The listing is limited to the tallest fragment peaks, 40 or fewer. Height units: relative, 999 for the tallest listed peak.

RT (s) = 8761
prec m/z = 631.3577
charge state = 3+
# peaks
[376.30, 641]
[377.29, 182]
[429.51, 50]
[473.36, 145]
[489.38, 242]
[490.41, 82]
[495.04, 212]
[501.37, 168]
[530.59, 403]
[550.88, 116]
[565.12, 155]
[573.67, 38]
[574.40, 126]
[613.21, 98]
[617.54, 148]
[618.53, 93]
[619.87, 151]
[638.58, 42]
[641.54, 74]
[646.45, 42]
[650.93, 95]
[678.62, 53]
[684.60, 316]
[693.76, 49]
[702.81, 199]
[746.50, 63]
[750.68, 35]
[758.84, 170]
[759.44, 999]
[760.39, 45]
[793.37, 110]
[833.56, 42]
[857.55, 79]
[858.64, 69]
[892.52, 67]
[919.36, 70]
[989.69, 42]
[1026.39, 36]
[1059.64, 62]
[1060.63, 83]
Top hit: (+229.16)-VQALSEMASEQLK(+229.16) [0.99]
Calculated mass: 1891.0490 Da; Explained intensity: 47%; Cleavages seen: 8 of 12; Protein: mRNA export factor GLE1 (GLE1, Q53GS7); Residues: 158-170; Measured neutral mass: 1891.051 Da
Ions assigned:
m/z 376.30: y1
m/z 377.29: y1 isotope
m/z 489.38: y2
m/z 490.41: y2 isotope
m/z 495.04: b7 2+
m/z 530.59: b8 2+
m/z 565.12: b9-H2O 2+
m/z 617.54: y3
m/z 638.58: b10 2+
m/z 641.54: b4
m/z 702.81: b11 2+
m/z 746.50: y4
m/z 758.84: b12 2+
m/z 833.56: y5
m/z 857.55: b6
m/z 1059.64: b8

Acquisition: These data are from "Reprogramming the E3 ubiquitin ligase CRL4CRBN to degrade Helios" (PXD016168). Derived from Homo sapiens. Sample conditions: run type: fraction series; strain: Jurkat; material: cells; health: T-cell acute lymphoblastic leukemia cell line; time: 4 hours; tmt channels: vehicle (DMSO) x3, ALV1 1 µM, ALV2 1 µM; fraction: 17. Proteolytic enzyme: trypsin. Precursors were fragmented using CID; instrument: Orbitrap Fusion Lumos. Fragment m/z values are accurate only to about 0.5.